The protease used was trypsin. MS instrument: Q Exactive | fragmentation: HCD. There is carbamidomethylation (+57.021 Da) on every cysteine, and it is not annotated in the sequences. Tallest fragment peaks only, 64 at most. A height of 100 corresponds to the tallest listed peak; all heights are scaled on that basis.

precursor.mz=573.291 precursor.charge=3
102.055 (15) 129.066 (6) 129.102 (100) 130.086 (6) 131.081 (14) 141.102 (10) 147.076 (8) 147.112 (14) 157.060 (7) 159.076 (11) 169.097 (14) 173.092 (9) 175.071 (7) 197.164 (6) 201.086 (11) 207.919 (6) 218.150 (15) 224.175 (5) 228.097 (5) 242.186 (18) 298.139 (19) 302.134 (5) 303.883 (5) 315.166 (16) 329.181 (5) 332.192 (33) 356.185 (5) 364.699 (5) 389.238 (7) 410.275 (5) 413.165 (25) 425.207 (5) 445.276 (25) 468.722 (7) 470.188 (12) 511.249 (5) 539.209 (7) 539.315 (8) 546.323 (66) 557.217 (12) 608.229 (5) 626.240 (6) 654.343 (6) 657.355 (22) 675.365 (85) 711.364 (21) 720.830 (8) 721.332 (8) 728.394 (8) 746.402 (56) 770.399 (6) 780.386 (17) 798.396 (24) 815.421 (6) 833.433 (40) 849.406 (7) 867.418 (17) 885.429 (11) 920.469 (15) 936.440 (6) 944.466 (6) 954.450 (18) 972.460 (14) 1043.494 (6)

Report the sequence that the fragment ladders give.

Precursor at m/z 573.291 and 3+, hence neutral mass 1716.851 Da.

Reading from the C-terminal end, the y series starts at water plus a proton (19.018):
y1 147.112: +128.094 = K
y2 218.150: +71.038 = A
y3 332.192: +114.042 = N
y4 445.276: +113.084 = L/I
y5 546.323: +101.047 = T
y6 675.365: +129.042 = E
y7 746.402: +71.037 = A
y8 833.433: +87.031 = S
y9 920.469: +87.036 = S
Final y -> MH+: 797.39 = a gap, not read here

b series, N-terminal end first, starting from the mass of a proton (1.007):
b2 242.186: +241.179 = a gap consistent with K + L/I
b4 410.275: +168.089 = a gap consistent with A + P
b5 539.315: +129.040 = E
b6 654.343: +115.028 = perhaps D
b7 711.364: +57.021 = G
b8 798.396: +87.032 = S
b9 885.429: +87.033 = S
b10 972.460: +87.031 = S
b11 1043.494: +71.034 = A

The steps fix (241.179 Da)(168.089 Da)E(115.028 Da)GSSSAETLNAK, where a mass stands for residues that they leave open. L is written for L/I.

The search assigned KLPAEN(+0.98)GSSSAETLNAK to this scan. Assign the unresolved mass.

241.179 = KL (calculated 241.179)
168.089 = PA (calculated 168.090)
115.028 = N(+0.98) (calculated 115.027)
Peptide mass: 1716.853 Da (calculated).

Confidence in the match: almost certain, 99%
Peak annotations:
E immonium: 102.055
y1-18: 129.102
y1-17: 130.086
internal SA-28: 131.081
internal PA-28: 141.102
internal SS-28: 147.076
y1: 147.112
internal SS-18: 157.060
internal SA: 159.076
internal PA: 169.097
internal AE-28: 173.092
internal SS: 175.071
internal AE: 201.086
y2: 218.150
b2-18: 224.175
b2: 242.186
internal PAE: 298.139
internal AET: 302.134
y3-17: 315.166
y6-18^2: 329.181
y3: 332.192
b7^2: 356.185
y7-18^2: 364.699
b4: 410.275
internal PAEN(+0.98): 413.165
y4: 445.276
internal PAEN(+0.98)G: 470.188
b5: 539.315
y5: 546.323
internal PAEN(+0.98)GS: 557.217
b6: 654.343
y6-18: 657.355
y6: 675.365
b7: 711.364
y7-18: 728.394
y7: 746.402
a8: 770.399
b8-18: 780.386
b8: 798.396
y8-18: 815.421
y8: 833.433
b9-18: 867.418
b9: 885.429
y9: 920.469
a10: 944.466
b10-18: 954.450
b10: 972.460
b11: 1043.494